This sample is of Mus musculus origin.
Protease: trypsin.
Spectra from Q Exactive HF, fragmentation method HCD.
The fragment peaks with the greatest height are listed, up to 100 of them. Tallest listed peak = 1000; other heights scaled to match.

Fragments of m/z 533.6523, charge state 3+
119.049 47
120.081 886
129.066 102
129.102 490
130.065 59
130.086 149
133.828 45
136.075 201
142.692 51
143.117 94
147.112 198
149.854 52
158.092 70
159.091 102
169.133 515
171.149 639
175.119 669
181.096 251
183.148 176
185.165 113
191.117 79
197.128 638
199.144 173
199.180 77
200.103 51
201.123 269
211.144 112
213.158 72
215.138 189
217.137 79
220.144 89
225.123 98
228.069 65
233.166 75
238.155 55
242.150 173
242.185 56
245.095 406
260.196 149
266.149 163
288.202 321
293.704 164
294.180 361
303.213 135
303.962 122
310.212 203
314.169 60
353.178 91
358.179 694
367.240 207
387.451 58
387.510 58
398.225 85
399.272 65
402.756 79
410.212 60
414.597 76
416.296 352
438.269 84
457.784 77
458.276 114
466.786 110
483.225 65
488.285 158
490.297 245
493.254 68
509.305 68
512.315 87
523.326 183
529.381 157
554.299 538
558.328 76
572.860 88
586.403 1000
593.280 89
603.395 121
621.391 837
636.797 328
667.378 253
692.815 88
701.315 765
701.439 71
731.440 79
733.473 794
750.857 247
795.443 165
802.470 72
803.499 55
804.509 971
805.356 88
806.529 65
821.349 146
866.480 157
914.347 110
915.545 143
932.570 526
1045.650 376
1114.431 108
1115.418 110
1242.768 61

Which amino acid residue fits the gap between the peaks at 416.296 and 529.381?
The distance between the peaks is 113.085, which fits the residue mass of leucine or isoleucine (L/I), 113.084.

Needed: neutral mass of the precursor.
Taking the proton mass 1.00728 off the m/z and then multiplying by 3 gives 1597.935 Da.

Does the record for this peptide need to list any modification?
Yes, the following: oxidation on M1.

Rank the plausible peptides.
- M[Oxidation]PIPVIQAFGILKR: probable

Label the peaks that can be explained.
586.403 (y5) | 804.509 (y7) | 120.081 (F immonium) | 621.391 (y11^2) | 733.473 (y6) | 358.179 (b3) | 175.119 (y1) | 197.128 (internal-PV) | 554.299 (b5) | 932.570 (y8) | 169.133 (internal-PV-CO) | 245.095 (b2) | 1045.650 (y9) | 294.180 (b3-CH4SO) | 416.296 (y3) | 667.378 (b6) | 181.096 (b2-CH4SO) | 367.240 (y6^2) | 310.212 (internal-IPV) | 523.326 (y9^2) | 183.148 (internal-PI-CO) | 242.150 (internal-IQ) | 795.443 (b7) | 293.704 (y5^2) | 866.480 (b8) | 529.381 (y4) | 915.545 (y8-NH3) | 303.213 (y2) | 458.276 (y8-NH3^2) | 185.165 (internal-VI-CO) | 211.144 (internal-PI) | 466.786 (y8^2) | 572.860 (y10^2) | 438.269 (internal-PVIQ) | 402.756 (y7^2) | 731.440 (b7-CH4SO) | 414.597 (y11^3) | 213.158 (internal-VI) | 158.092 (y1-NH3) | 509.305 (internal-PVIQA) | 399.272 (y3-NH3) | 242.185 (internal-LK) | 200.103 (internal-QA)